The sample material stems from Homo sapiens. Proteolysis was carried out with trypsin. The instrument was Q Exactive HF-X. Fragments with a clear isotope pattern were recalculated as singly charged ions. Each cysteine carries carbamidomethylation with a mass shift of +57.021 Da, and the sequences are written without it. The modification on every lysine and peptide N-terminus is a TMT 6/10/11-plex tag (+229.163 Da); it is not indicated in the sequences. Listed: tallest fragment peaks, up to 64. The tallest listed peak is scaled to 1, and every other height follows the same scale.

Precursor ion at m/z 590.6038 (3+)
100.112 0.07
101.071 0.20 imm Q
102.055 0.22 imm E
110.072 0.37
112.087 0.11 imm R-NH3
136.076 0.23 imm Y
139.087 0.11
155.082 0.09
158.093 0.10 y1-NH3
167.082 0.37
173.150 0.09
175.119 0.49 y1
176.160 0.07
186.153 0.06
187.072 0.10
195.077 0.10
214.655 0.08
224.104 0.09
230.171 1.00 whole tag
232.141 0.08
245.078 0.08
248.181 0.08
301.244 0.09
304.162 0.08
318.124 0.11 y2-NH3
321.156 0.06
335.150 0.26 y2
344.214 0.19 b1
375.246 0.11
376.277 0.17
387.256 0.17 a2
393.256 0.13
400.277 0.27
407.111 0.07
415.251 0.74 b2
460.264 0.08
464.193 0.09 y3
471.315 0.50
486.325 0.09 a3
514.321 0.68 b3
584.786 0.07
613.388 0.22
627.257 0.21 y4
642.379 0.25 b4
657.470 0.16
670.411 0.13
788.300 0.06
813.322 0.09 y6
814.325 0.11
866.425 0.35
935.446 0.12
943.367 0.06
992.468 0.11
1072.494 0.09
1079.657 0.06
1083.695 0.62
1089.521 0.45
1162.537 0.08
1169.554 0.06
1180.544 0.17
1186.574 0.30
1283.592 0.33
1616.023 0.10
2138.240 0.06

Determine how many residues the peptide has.
Number of residues: 13.

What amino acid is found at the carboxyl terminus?
Arginine, i.e. R.

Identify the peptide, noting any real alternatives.
* NAVQADEGEYECR (near certain, 99%)

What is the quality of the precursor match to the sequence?
We calculate m/z 590.6036, so the error is +0.4 ppm.

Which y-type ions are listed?
y1, y2, y3, y4 and y6.

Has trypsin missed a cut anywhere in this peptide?
Count: 0.